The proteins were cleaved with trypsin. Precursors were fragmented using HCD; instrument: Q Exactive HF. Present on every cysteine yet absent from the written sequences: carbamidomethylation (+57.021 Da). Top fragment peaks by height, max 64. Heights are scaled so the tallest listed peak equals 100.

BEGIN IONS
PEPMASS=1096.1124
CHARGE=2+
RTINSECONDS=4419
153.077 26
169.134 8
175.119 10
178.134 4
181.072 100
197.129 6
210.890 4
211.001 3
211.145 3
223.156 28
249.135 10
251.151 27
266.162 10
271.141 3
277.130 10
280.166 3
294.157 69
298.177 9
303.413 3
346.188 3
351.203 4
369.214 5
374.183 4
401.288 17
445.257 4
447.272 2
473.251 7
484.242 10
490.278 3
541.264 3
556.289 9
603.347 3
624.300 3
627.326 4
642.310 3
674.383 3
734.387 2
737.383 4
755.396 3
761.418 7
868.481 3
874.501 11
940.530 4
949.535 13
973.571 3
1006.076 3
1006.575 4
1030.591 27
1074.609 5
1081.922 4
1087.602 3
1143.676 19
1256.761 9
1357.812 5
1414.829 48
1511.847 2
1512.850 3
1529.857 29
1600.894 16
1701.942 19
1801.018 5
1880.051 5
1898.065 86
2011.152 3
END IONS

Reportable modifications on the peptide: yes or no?
Yes, the following: carbamylation on the N-terminus.

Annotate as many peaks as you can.
a1 153.077
int. PV-CO 169.134
y1 175.119
b1 181.072
int. PV 197.129
int. IP 211.145
a2 266.162
int. PVT-H2O 280.166
b2 294.157
int. PVT 298.177
int. PVTA 369.214
y3 401.288
int. PVTAD 484.242
b4 490.278
int. PVTADG 541.264
y5 603.347
y6 674.383
y7 761.418
y8 874.501
y19-H2O++ 940.530
y19++ 949.535
y9 973.571
y20++ 1006.076
y20++ iso1 1006.575
y10 1030.591
prec-NH3++ 1087.602
y11 1143.676
y12 1256.761
y13 1357.812
y14 1414.829
y15-H2O 1511.847
y15-H2O iso1 1512.850
y15 1529.857
y16 1600.894
y17 1701.942
y18 1801.018
y19-H2O 1880.051
y19 1898.065
y20 2011.152

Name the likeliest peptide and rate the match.
(+43.01)-HIPVTADGTIIGVLSASDLLR [high]

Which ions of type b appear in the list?
b1, b2 and b4.

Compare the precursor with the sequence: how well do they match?
The error is +4.3 ppm relative to the theoretical m/z of 1096.1077.